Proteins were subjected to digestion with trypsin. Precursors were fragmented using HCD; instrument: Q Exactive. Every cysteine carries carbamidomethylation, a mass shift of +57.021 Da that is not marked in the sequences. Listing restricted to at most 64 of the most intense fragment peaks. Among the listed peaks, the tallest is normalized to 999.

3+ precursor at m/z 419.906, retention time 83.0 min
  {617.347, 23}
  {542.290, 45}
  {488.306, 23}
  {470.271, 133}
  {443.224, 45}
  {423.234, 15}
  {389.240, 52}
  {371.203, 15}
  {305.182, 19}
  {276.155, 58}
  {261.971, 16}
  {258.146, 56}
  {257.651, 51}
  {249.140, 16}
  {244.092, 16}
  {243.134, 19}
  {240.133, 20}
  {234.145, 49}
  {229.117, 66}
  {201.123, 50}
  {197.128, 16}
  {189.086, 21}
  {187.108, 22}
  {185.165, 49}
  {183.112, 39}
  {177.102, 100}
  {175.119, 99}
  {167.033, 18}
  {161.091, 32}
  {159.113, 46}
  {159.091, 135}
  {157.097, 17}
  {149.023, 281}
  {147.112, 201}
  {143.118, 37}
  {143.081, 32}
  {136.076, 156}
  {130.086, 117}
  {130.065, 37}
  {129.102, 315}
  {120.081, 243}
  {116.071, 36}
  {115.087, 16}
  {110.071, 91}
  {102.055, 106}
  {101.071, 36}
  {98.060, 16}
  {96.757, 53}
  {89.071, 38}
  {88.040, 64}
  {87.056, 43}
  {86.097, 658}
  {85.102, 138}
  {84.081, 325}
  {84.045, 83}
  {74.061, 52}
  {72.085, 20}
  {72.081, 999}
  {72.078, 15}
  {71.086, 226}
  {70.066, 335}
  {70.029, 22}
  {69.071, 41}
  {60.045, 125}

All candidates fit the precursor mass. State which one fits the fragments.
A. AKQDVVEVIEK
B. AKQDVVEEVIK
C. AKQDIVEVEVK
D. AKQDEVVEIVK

It's A: AKQDVVEVIEK. Counting the matched b and y ions gives 8 for A, 6 for B, 3 for C and 4 for D.

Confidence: firm
Peak assignments: 72.081 [imm(V)] | 74.061 [y1²⁺] | 84.045 [imm(E-H2O)] | 84.081 [imm(K-NH3)] | 86.097 [imm(L/I)] | 88.040 [imm(D)] | 101.071 [imm(Q)] | 102.055 [imm(E)] | 129.102 [y1-H2O] | 130.086 [y1-NH3] | 147.112 [y1] | 183.112 [b2-NH3] | 258.146 [y2-H2O] | 276.155 [y2] | 389.240 [y3] | 443.224 [b4] | 488.306 [y4] | 542.290 [b5] | 617.347 [y5]